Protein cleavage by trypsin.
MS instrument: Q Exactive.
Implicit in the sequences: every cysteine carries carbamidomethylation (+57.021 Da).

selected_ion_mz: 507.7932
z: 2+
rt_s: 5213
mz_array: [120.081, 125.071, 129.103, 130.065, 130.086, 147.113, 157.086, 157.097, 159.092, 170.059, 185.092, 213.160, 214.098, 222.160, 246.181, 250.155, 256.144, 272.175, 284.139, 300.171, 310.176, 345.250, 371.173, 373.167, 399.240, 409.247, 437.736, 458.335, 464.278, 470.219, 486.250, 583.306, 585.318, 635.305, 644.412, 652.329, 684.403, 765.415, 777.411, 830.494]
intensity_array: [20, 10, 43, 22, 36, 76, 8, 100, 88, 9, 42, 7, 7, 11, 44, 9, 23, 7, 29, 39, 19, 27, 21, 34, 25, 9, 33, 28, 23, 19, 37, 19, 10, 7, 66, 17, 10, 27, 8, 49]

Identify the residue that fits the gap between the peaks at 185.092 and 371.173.
Gap of 186.081 observed, consistent with residue mass 186.079 for tryptophan (W).

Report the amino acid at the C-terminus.
That is lysine (K).

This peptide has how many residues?
Its length is 8 residues.

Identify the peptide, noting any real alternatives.
SPWWLVVK [firm]

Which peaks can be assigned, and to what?
129.103 y1-H2O | 130.086 y1-NH3 | 147.113 y1 | 157.097 a2 | 159.092 imm. W | 185.092 b2 | 213.160 int LV | 246.181 y2 | 256.144 int PW-CO | 272.175 int WL-CO | 284.139 int PW | 300.171 int WL | 345.250 y3 | 371.173 b3 | 373.167 int WW | 399.240 int WLV | 458.335 y4 | 464.278 y7++ | 470.219 int PWW | 486.250 int WWL | 583.306 int PWWL | 585.318 int WWLV | 644.412 y5 | 652.329 b5-H2O | 830.494 y6

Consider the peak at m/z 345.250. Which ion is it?
Peak m/z 345.250 -> y3: the last 3 residues (VVK), charge 1+.

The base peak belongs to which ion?
The annotation at m/z 157.097 is a2, which stands for the first 2 residues (SP), charge 1+, minus CO.